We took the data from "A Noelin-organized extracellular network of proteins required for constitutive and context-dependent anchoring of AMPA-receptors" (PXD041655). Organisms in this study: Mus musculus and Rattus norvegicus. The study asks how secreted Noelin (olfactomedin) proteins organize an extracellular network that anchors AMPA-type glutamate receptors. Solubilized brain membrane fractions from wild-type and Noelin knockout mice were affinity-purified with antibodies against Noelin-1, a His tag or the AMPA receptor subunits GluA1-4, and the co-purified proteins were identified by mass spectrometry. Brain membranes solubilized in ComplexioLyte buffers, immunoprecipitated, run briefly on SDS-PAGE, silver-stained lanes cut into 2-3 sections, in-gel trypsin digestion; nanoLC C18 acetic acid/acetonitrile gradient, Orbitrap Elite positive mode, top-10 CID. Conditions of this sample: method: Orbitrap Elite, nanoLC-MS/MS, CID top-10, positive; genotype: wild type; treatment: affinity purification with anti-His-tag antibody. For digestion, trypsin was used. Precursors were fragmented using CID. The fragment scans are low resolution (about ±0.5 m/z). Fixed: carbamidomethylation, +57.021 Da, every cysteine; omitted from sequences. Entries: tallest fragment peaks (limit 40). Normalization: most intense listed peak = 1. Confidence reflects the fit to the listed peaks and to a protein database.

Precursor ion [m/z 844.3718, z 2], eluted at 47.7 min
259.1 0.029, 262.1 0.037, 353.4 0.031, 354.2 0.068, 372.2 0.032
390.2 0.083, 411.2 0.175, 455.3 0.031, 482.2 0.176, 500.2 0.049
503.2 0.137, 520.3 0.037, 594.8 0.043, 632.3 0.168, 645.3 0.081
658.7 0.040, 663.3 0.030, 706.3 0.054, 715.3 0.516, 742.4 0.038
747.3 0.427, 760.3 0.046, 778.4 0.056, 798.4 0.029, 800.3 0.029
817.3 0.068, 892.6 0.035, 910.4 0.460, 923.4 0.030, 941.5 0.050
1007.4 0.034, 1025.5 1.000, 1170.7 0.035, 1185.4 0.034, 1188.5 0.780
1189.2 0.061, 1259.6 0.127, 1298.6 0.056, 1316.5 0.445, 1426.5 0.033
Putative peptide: EEIGAYDYDELQSR
Conf.: 99%
Theoretical neutral mass: 1686.7373 Da
Mass error: -4.9 ppm
Explained intensity: 92%
Cleavages seen: 11 of 13
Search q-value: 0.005
Measured neutral mass: 1686.729 Da
Specificity: one end was not made by the enzyme
Order not shown by the fragments: S13-R14
Assigned peaks: 259.1 is b2, 262.1 is y2, 354.2 is b3-H2O, 390.2 is y3, 411.2 is b4-H2O, 482.2 is b5-H2O, 500.2 is b5, 503.2 is y4, 594.8 is y9++, 632.3 is y5, 645.3 is b6-H2O, 658.7 is y11++, 663.3 is b6, 706.3 is y12-H2O++, 715.3 is y12++, 747.3 is y6, 760.3 is b7-H2O, 778.4 is b7, 910.4 is y7, 923.4 is b8-H2O, 941.5 is b8, 1007.4 is y8-H2O, 1025.5 is y8, 1185.4 is b10, 1188.5 is y9, 1259.6 is y10, 1316.5 is y11, 1426.5 is b12